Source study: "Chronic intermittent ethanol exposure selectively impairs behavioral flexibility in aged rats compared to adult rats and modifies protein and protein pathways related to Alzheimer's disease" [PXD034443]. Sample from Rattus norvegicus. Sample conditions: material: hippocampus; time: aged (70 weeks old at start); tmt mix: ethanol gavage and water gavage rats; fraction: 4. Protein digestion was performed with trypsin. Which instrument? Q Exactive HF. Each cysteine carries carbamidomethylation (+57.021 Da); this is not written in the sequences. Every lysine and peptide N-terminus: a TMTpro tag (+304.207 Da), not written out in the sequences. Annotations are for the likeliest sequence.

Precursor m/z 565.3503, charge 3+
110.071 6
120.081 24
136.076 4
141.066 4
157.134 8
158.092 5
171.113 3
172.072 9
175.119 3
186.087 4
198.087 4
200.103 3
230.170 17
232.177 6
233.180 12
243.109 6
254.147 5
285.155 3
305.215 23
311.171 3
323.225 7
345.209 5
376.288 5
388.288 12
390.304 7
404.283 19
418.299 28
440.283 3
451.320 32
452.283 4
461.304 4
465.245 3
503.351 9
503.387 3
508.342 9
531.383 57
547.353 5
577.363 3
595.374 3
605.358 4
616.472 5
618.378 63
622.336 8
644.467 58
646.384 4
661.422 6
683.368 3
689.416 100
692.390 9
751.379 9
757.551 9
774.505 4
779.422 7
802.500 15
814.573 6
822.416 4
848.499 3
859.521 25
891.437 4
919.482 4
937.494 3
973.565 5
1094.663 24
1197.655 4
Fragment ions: 451.32 y1; 508.34 y2; 595.37 y3; 692.39 y4; 779.42 y5; 937.49 y7; 418.30 b1; 531.38 b2; 644.47 b3; 757.55 b4; 814.57 b5; 577.36 y3-H2O; 919.48 y7-H2O; 390.30 a1; 503.39 a2; 616.47 a3; 305.22 whole tag
Suggested sequence: LLLLGTSN[-17.0265]SGK
Assignment confidence: favoured
Observed mass: 1693.029 Da